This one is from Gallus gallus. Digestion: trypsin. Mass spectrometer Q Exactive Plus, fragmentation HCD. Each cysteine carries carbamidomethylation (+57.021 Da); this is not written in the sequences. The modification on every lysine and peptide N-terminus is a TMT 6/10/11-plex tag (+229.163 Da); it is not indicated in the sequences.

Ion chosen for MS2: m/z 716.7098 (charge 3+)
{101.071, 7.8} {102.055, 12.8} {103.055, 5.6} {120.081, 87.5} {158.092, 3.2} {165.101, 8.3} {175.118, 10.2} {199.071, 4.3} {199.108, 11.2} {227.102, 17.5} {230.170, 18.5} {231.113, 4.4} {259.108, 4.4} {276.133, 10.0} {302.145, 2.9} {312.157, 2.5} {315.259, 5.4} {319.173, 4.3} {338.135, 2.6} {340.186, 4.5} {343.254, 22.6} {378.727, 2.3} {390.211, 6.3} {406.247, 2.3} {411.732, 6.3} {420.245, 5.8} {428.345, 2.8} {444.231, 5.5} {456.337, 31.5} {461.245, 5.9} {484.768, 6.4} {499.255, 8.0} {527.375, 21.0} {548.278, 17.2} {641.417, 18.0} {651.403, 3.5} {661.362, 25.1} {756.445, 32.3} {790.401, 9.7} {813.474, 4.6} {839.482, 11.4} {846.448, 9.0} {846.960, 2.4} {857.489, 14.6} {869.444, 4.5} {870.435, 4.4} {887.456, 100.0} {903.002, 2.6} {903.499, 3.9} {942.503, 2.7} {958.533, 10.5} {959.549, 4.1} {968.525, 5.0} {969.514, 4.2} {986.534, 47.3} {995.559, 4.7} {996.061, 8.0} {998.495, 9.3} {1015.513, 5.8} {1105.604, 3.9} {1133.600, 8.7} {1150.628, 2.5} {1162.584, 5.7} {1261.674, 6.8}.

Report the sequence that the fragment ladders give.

The precursor ion (m/z 716.7098, charge 3+) has a neutral mass of 2147.108 Da.

Stepping through the y ions from the C-terminus, beginning from water plus a proton (19.018):
y1 175.118: +156.100 = R
y3 319.173: +144.055 = a gap (could be G + S, in either order)
y4 390.211: +71.038 = A
y5 461.245: +71.034 = A
y6 548.278: +87.033 = S
y7 661.362: +113.084 = L/I
y8 790.401: +129.039 = E
y9 887.456: +97.055 = P
y10 1015.513: +128.057 = Q
y11 1162.584: +147.071 = F
Gap between the last y ion and the whole peptide (MH+): 985.53 = an open gap

b ladder, starting at 1.007 for a proton, read from the N-terminus:
b1 343.254: +342.247 = L/I with the terminal +229.16
b2 456.337: +113.083 = L/I
b3 527.375: +71.038 = A
b4 641.417: +114.042 = N
b5 756.445: +115.028 = D
b6 857.489: +101.044 = T
b7 986.534: +129.045 = E
b8 1133.600: +147.066 = F

Partial sequence: LLANDTEFQPELSAA{144.055}R. L stands for leucine or isoleucine, which have the same mass.

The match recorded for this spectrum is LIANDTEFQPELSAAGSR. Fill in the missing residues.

GS accounts for the 144.055 gap (calc. 144.053).
The peptide's calculated mass is 2147.106 Da.

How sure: almost certain
What each peak is: 175.118: y1; 319.173: y3; 390.211: y4; 461.245: y5; 548.278: y6; 661.362: y7; 790.401: y8; 887.456: y9; 444.231: y9++; 1015.513: y10; 1162.584: y11; 343.254: b1; 456.337: b2; 527.375: b3; 641.417: b4; 756.445: b5; 857.489: b6; 986.534: b7; 1133.600: b8; 158.092: y1-NH3; 302.145: y3-NH3; 869.444: y9-H2O; 870.435: y9-NH3; 998.495: y10-NH3; 499.255: y10-H2O++; 839.482: b6-H2O; 968.525: b7-H2O; 969.514: b7-NH3; 315.259: a1; 428.345: a2; 958.533: a7; 1105.604: a8; 199.108: internal-PE-CO; 227.102: internal-PE; 276.133: internal-FQ; 340.186: internal-PEL; 101.071: immonium Q; 102.055: immonium E; 120.081: immonium F; 230.170: cleaved tag